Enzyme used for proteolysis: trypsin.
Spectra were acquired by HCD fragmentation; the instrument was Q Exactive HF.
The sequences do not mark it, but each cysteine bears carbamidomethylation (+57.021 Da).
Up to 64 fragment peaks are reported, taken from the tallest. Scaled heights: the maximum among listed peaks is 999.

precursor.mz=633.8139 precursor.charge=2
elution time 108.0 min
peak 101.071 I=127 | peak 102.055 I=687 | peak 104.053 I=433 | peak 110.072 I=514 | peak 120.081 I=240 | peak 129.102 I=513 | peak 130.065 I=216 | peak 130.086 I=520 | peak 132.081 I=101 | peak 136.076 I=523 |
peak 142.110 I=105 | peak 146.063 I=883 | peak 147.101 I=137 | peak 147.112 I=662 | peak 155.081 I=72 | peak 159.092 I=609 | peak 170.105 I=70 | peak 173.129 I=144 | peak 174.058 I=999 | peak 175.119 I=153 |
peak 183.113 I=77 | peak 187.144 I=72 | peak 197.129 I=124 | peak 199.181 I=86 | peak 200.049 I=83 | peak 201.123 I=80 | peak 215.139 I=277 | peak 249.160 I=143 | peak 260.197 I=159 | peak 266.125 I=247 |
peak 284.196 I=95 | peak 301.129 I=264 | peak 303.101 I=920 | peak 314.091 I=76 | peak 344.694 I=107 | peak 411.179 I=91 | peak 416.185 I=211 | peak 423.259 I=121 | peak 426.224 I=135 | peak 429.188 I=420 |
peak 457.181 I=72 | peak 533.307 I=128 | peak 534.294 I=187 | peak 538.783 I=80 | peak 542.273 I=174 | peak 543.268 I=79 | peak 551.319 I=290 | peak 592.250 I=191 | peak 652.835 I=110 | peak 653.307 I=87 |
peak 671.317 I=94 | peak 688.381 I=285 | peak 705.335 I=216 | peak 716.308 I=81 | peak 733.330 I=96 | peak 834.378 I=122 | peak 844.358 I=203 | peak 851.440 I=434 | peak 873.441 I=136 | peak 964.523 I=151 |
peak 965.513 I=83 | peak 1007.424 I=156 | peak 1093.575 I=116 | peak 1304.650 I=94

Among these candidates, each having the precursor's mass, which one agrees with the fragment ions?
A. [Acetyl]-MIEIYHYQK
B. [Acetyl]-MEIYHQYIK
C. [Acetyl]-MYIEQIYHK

Candidate B. Matched b and y ions stand at 6 for A, 16 for B and 5 for C.

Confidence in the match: 99%
Fragment matches:
- y1+, 147.112
- y2+, 260.197
- y3+, 423.259
- y4+, 551.319
- y5+, 688.381
- y5++, 344.694
- y6+, 851.440
- y6++, 426.224
- y7+, 964.523
- y8+, 1093.575
- b1+, 174.058
- b2+, 303.101
- b3+, 416.185
- b5+, 716.308
- b6+, 844.358
- b7+, 1007.424
- y1-H2O+, 129.102
- y1-NH3+, 130.086
- y4-H2O+, 533.307
- y4-NH3+, 534.294
- a1+, 146.063
- int. HQ, 266.125
- int. YH, 301.129
- int. YHQ, 429.188
- int. IYHQ, 542.273
- int. YHQY, 592.250
- Q immonium, 101.071
- E immonium, 102.055
- M immonium, 104.053
- H immonium, 110.072
- Y immonium, 136.076